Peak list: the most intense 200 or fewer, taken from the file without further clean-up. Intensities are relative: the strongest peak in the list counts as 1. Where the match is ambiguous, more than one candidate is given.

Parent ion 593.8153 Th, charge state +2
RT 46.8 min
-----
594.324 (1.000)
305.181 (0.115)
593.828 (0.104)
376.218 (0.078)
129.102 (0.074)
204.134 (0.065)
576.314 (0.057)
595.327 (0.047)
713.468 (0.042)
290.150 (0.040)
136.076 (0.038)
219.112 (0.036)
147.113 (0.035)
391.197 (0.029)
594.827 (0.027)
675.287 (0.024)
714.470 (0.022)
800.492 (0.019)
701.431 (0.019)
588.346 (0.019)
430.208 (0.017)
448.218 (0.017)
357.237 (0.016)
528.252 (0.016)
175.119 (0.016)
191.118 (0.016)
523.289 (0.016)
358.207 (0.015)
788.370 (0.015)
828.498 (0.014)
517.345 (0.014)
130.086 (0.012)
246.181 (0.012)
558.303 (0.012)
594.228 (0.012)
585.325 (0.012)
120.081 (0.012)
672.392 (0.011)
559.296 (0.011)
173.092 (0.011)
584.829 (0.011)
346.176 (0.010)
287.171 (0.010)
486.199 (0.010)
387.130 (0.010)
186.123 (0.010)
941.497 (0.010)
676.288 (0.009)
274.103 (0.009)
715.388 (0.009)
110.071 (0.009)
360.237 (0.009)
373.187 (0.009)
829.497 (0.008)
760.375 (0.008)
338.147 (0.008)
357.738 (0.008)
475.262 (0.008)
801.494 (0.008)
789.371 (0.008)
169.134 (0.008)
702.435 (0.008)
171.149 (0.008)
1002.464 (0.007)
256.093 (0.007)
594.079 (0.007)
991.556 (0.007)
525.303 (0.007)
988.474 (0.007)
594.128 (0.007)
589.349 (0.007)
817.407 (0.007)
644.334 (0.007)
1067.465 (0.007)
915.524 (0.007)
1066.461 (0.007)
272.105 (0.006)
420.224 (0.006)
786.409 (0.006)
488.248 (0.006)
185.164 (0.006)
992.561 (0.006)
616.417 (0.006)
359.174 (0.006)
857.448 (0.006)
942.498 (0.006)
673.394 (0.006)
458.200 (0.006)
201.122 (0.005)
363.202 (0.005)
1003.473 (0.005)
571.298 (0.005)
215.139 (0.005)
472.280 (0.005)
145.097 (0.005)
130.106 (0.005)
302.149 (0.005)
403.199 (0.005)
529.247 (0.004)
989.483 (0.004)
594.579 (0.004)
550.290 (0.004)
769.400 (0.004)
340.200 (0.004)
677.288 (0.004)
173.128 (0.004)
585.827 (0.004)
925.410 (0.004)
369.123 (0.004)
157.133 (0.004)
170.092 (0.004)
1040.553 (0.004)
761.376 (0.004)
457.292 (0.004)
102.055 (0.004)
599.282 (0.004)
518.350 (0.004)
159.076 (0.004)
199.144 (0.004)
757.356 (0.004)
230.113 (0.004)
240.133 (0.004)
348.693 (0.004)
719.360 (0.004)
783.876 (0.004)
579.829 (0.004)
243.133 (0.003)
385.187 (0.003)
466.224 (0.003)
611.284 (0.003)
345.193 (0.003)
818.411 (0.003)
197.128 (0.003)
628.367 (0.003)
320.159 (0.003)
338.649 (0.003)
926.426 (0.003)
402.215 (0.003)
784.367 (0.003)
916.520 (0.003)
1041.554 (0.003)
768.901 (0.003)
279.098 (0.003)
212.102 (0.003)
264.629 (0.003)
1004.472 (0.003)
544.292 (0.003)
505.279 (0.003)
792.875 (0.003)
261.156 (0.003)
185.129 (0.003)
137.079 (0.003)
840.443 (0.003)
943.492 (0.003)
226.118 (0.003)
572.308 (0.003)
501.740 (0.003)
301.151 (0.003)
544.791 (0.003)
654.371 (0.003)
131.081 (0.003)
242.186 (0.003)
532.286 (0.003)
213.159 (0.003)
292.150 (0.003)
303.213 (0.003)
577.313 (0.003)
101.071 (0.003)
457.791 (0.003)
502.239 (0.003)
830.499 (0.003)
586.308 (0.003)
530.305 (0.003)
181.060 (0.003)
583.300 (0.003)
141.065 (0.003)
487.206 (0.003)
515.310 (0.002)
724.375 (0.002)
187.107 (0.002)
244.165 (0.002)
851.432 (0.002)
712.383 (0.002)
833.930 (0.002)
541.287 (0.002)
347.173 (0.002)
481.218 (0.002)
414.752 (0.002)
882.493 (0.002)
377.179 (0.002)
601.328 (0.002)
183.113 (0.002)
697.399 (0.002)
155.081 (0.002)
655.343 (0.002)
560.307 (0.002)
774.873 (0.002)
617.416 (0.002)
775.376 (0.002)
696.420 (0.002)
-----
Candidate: C[Pyro-carbamidomethyl]KDVILDGKR - 0.40
Measured neutral mass: 1185.616 Da
Fragment ions:
800.492,y7
701.431,y6
588.346,y5
175.119,y1
486.199,b4
387.130,b3
360.237,y3
475.262,y4
801.494,y7 isotope
702.435,y6 isotope
589.349,y5 isotope
915.524,y8
272.105,b2
369.123,b3-18
599.282,b5
916.520,y8 isotope
303.213,y2
487.206,b4 isotope

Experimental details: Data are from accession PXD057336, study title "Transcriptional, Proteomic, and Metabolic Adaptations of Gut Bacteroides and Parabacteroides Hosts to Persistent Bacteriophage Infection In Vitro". Protease for the digest: trypsin. Instrument used: Orbitrap Exploris 480. Fragmentation used: HCD.